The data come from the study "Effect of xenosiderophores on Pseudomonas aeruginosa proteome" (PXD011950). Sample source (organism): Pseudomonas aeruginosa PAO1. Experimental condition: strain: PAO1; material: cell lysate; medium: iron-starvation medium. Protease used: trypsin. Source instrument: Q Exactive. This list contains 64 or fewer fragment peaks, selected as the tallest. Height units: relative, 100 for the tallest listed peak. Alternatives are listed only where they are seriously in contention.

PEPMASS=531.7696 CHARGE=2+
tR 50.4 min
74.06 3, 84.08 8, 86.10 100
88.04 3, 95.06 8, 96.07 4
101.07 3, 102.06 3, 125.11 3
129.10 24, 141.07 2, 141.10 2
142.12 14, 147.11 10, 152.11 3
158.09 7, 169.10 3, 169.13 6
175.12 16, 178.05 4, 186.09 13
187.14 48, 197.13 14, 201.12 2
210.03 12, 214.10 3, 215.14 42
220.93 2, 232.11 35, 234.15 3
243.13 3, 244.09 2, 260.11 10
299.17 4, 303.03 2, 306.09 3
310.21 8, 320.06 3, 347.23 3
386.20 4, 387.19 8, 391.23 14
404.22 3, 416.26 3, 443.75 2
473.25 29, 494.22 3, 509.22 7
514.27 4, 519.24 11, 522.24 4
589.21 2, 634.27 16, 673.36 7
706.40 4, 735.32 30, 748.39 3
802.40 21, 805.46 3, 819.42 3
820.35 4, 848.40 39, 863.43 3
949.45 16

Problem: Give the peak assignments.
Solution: 74.06 -> T immonium, 84.08 -> K-NH3 immonium, 86.10 -> L/I immonium, 88.04 -> D immonium, 101.07 -> Q immonium, 102.06 -> E immonium, 129.10 -> y1-H2O, 147.11 -> y1, 187.14 -> a2, 197.13 -> b2-H2O, 215.14 -> b2, 244.09 -> int(DQ), 310.21 -> b3-H2O, 386.20 -> y3-H2O, 387.19 -> y3-NH3, 404.22 -> y3, 519.24 -> y4, 634.27 -> y5, 735.32 -> y6, 848.40 -> y7, 949.45 -> y8

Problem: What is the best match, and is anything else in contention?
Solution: LTLTDDQEK (confidence 0.99)

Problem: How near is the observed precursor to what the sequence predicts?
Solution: The computed m/z is 531.7693; the error is therefore +0.5 ppm.